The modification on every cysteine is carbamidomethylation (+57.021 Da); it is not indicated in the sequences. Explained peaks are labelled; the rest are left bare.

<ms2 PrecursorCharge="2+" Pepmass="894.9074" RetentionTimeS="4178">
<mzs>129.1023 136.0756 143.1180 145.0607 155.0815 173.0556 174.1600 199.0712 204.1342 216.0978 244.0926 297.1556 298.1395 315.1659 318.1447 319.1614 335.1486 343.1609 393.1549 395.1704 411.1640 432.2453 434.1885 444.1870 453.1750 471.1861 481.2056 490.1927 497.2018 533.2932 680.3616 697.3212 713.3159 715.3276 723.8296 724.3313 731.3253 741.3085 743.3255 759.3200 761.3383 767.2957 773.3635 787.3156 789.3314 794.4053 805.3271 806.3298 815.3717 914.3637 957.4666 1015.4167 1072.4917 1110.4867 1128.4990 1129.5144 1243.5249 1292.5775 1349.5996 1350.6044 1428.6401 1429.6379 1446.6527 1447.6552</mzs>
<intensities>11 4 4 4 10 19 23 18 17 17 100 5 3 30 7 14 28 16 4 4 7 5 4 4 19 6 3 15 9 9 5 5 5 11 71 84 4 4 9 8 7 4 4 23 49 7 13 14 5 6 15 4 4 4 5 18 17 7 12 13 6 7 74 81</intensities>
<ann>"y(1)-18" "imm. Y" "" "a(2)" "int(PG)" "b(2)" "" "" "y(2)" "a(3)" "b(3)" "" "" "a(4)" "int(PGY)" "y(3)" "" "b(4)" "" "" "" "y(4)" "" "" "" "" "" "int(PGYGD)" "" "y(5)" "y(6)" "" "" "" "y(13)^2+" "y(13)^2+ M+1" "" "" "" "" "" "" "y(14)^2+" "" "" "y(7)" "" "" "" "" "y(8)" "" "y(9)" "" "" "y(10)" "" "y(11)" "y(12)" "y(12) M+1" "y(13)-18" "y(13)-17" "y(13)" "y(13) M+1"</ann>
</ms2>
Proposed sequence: N[Deamidated]GAVPGYGDYNFTIDGK - fairly confident
Precursor mass error: +0.0 ppm
Share of listed intensity explained: 67%
Bonds covered: 14 of 16
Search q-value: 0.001

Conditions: Enzyme: trypsin. Instrument of acquisition: Q Exactive HF.